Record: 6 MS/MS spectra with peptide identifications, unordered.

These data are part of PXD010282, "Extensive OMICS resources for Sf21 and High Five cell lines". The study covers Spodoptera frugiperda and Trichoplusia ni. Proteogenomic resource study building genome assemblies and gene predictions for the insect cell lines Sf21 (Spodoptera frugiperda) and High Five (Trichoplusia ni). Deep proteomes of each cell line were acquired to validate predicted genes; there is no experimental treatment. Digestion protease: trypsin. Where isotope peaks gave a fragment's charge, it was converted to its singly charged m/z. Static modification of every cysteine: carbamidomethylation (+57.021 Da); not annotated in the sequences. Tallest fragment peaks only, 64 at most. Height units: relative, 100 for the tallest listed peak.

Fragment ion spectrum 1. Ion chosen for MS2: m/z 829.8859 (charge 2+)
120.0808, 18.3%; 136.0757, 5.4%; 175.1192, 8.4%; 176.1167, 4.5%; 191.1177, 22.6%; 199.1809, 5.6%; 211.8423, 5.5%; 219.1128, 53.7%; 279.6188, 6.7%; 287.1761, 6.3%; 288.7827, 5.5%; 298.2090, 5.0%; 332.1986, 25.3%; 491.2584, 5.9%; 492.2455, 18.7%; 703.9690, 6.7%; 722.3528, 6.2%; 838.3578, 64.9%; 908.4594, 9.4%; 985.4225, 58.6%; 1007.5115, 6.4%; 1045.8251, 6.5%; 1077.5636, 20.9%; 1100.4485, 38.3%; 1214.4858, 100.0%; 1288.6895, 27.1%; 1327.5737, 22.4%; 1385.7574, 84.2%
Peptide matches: {"FALLNDFGSSDSTER": "99%"}
Calculated mass: 1657.7584 Da | Protein match: Tubulin-folding cofactor B (LOC113505820, A0A7E5WUE3) | Protein positions: 94-108
Peak annotations:
1214.49  y_11
838.36  y_8
985.42  y_9
219.11  b_2
1100.45  y_10
332.20  b_3
191.12  a_2
1327.57  y_12
492.25  y_4
120.08  immonium F
175.12  y_1

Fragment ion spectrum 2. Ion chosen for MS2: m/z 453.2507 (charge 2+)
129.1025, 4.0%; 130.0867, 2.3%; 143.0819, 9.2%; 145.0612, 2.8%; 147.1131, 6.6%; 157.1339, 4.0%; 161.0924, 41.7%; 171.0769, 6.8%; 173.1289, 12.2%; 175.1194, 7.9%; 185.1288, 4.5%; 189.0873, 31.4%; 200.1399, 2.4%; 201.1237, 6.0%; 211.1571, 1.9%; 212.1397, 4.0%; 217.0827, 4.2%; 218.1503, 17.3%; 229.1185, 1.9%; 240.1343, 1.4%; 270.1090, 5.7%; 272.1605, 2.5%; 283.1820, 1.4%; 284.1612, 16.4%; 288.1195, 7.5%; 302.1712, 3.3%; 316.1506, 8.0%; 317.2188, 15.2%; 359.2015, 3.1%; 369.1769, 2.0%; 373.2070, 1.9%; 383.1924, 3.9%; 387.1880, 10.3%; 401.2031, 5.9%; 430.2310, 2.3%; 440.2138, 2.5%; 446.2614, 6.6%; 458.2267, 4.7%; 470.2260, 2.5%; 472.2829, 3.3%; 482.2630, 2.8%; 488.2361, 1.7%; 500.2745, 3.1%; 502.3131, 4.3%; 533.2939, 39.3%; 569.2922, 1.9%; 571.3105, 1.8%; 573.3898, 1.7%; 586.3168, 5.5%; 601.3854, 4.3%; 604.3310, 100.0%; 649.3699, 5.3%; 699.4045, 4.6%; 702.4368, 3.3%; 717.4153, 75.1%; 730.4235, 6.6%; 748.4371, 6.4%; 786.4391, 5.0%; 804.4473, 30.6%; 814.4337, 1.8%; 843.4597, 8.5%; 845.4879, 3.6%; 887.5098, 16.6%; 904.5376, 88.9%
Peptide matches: {"TSLASEVAK": "99%"}
Calculated mass: 904.4866 Da | Protein match: Probable elongation factor 1-delta isoform X1 (LOC113496314, A0A7E5VSF0) | Protein positions: 39-47
Peak annotations:
604.33  y_6
717.42  y_7
161.09  a_2
533.29  y_5
189.09  b_2
804.45  y_8
218.15  y_2
284.16  b_3-H2O
317.22  y_3
387.19  internal ASEV
316.15  internal SEV
288.12  internal ASE
171.08  b_2-H2O
147.11  y_1
446.26  y_4
201.12  y_2-NH3
401.20  internal LASE
270.11  internal ASE-H2O
586.32  y_6-H2O
786.44  y_8-H2O
699.40  y_7-H2O
185.13  internal LA
217.08  internal SE
157.13  internal LA-CO
129.10  y_1-H2O
302.17  b_3
272.16  internal SLA
200.14  y_2-H2O
130.09  y_1-NH3
373.21  b_4
229.12  internal EV

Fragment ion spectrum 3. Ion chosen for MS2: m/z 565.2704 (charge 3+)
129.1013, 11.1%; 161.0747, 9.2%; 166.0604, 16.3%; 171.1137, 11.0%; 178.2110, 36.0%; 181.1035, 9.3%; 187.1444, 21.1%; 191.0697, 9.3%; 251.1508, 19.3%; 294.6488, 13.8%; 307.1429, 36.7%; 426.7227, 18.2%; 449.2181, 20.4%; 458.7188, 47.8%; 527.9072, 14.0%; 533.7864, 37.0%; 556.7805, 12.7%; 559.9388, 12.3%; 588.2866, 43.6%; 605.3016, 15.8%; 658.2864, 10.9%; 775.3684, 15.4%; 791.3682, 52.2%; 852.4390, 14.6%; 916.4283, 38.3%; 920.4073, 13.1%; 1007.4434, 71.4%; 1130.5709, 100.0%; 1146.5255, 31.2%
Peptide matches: {"IHAEHVSEGEGVAACK": "99%"}
Calculated mass: 1692.7890 Da | Protein match: Rho-associated protein kinase let-502 (LOC113493196, A0A7E5VF05) | Protein positions: 1259-1274
Peak annotations:
1007.44  y_10
791.37  y_8
588.29  b_5
307.14  y_2
1146.53  b_11
449.22  y_4
251.15  b_2
605.30  y_6
294.65  b_5^2
920.41  y_9
129.10  y_1-H2O
171.11  internal VA

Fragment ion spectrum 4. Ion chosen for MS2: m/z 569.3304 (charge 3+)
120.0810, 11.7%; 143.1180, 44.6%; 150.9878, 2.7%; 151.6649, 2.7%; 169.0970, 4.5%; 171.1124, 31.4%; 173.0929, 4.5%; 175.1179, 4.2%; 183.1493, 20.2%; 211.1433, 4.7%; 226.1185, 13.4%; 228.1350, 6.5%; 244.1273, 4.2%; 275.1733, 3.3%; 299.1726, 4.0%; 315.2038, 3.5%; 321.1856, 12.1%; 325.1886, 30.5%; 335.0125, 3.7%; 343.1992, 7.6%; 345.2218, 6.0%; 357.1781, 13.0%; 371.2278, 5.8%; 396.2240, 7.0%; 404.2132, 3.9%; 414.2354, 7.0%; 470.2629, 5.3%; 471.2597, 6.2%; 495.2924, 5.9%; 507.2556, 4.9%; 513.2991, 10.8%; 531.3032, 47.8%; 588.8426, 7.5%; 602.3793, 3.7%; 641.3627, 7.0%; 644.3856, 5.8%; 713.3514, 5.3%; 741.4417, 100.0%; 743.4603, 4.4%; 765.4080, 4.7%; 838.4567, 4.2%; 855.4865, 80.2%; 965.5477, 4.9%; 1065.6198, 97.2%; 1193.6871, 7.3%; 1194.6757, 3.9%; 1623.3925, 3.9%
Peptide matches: {"AVATAVQPLNPLWAVR": "99%"}
Calculated mass: 1704.9675 Da | Protein match: 1-acylglycerol-3-phosphate O-acyltransferase ABHD5 (LOC113503193, A0A7E5WKH5) | Protein positions: 234-249
Peak annotations:
741.44  y_6
1065.62  y_9
855.49  y_7
531.30  y_4
143.12  a_2
171.11  b_2
325.19  b_4-H2O
183.15  internal PL-CO
226.12  internal QP
513.30  b_6
343.20  b_4
1193.69  y_10
414.24  b_5
641.36  b_7
396.22  b_5-H2O
228.14  internal VQ
345.22  y_3
495.29  b_6-H2O
644.39  y_5
371.23  y_6^2
965.55  b_10
211.14  internal PL
173.09  internal AT
244.13  internal ATA
175.12  y_1
838.46  y_7-NH3
299.17  internal AVQ
315.20  a_4

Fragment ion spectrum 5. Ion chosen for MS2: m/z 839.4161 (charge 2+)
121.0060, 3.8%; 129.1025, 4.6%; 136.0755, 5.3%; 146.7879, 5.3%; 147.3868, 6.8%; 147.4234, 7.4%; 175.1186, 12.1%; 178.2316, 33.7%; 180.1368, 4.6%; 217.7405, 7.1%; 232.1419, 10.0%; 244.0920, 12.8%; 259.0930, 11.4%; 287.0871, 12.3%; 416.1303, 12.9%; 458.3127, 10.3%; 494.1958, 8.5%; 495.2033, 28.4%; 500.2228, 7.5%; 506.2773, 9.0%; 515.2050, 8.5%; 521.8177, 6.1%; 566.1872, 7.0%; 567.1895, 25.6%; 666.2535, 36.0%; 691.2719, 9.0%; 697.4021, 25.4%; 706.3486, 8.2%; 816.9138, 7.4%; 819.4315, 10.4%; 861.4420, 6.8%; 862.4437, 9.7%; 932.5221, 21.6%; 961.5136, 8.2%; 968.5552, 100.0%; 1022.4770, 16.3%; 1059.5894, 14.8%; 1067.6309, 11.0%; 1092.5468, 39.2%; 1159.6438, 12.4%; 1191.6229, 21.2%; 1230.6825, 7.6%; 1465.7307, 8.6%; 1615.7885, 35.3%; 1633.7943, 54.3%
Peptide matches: {"VNSGEVCLLAESPFR": "99%"}
Calculated mass: 1676.8192 Da | Protein match: Transient receptor potential cation channel subfamily A member 1 isoform X1 (LOC113508425, A0A7E5X4C3) | Protein positions: 55-69
Peak annotations:
1092.55  y_9
932.52  y_8
1191.62  y_10
175.12  y_1
819.43  y_7
506.28  y_4
706.35  y_6

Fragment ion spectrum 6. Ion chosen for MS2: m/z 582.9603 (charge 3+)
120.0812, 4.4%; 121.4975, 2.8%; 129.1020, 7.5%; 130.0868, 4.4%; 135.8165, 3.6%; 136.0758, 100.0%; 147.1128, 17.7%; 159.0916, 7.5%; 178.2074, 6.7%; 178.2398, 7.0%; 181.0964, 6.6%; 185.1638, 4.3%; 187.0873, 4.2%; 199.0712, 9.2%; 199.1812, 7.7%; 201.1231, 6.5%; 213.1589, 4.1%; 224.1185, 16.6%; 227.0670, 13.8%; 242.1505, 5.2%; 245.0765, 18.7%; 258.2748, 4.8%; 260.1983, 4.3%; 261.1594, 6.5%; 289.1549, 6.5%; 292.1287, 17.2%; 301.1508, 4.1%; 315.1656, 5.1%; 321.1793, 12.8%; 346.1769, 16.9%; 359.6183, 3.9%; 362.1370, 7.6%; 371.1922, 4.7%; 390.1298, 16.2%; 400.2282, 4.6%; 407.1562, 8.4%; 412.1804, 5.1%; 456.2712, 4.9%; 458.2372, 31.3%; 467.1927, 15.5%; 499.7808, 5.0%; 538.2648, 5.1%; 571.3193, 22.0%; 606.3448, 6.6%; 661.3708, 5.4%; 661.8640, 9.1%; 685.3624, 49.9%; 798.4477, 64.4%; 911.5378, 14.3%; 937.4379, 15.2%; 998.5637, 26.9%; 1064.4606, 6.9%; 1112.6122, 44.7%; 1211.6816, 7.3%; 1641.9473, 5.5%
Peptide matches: {"EDYQVNSLLNIHSSK": "99%"}
Calculated mass: 1745.8584 Da | Protein match: Uncharacterized protein LOC113501752 (LOC113501752, A0A7E5WDI8) | Protein positions: 798-812
Peak annotations:
136.08  immonium Y
798.45  y_7
685.36  y_6
1112.61  y_10
458.24  y_4
998.56  y_9
571.32  y_5
245.08  b_2
147.11  y_1
292.13  internal YQ
390.13  b_3-H2O
911.54  y_8
227.07  b_2-H2O
321.18  y_3
661.86  y_12-NH3^2
407.16  internal DYQ
129.10  y_1-H2O
1211.68  y_11
606.34  y_11^2
201.12  internal SL
661.37  y_12-H2O^2
315.17  internal NSL
499.78  y_9^2
456.27  y_8^2
130.09  y_1-NH3
301.15  internal VNS